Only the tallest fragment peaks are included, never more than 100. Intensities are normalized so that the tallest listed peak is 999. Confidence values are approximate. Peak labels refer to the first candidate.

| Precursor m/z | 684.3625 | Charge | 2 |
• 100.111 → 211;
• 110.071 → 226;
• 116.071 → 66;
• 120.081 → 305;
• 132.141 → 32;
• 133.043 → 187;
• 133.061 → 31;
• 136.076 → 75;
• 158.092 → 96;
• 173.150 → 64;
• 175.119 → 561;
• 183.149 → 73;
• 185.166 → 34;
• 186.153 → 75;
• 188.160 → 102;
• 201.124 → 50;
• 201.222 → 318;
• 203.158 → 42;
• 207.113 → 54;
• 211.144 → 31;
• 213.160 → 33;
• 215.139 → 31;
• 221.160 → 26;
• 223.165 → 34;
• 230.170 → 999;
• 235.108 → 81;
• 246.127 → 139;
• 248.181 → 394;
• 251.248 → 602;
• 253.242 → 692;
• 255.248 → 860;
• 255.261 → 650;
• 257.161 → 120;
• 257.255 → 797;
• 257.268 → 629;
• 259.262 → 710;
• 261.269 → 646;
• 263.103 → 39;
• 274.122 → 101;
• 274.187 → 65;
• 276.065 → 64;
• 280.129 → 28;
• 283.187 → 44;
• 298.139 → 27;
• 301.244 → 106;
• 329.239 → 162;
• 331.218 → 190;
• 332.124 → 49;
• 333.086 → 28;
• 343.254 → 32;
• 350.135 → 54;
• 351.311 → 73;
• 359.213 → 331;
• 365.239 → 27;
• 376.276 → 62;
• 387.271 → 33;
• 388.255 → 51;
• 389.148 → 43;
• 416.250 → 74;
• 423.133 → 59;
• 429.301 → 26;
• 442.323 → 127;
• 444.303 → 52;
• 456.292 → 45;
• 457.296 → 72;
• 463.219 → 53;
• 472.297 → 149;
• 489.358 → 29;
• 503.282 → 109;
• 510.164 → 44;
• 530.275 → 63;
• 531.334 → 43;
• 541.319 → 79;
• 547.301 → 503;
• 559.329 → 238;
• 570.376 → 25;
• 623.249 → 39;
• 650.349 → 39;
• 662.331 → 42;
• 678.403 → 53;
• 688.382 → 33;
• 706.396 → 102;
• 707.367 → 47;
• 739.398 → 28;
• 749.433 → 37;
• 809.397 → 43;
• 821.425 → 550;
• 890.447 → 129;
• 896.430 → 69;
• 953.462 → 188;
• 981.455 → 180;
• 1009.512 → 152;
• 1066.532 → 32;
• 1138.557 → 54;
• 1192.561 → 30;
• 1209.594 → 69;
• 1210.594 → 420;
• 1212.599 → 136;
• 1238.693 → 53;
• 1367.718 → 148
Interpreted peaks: 175.12 y1 +R | 274.19 y2 +V | 387.27 y3 +L | 547.30 y4 +C(+57.02) | 662.33 y5 +D | 809.40 y6 +F | 896.43 y7 +S | 1009.51 y8 +L | 359.21 b1 +(+229.16)-E | 472.30 b2 +L | 559.33 b3 +S | 706.40 b4 +F | 821.43 b5 +D | 981.46 b6 +C(+57.02) | 158.09 y1-NH3 | 257.16 y2-NH3 | 530.28 y4-NH3 | 541.32 b3-H2O | 688.38 b4-H2O | 331.22 a1 | 444.30 a2 | 531.33 a3 | 678.40 a4 | 953.46 a6 | 1367.72 prec | 332.12 int(SFD-H2O) | 350.14 int(SFD) | 389.15 int(DC(+57.02)L) | 423.13 int(FDC(+57.02)) | 463.22 int(LSFD) | 510.16 int(SFDC(+57.02)) | 120.08 imm(F) | 133.04 imm(C(cam)) | 230.17 whole tag
Interpretation: (+229.16)-ELSFDC(+57.02)LVR
Est. probability: 99%
Elemental formula: C57[13C]4H99N14[15N]O18S | Monoisotopic mass: 1366.7118 Da | Mass error: -1.0 ppm | Matched intensity: 36% | Bonds covered: 8 of 8 | Measured neutral mass: 1366.710 Da

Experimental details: In terms of species, the sample is from Mytilus galloprovincialis. Sample details: material: oocytes; multiplexed conditions: seawater control, DMSO 1.5 M, ethylene glycol 1.5 M, each cryoprotectant with flash freezing or monitored slow freezing; fraction: 8. Digestion of the proteins employed trypsin. Mass spectrometer used: LTQ Orbitrap Elite.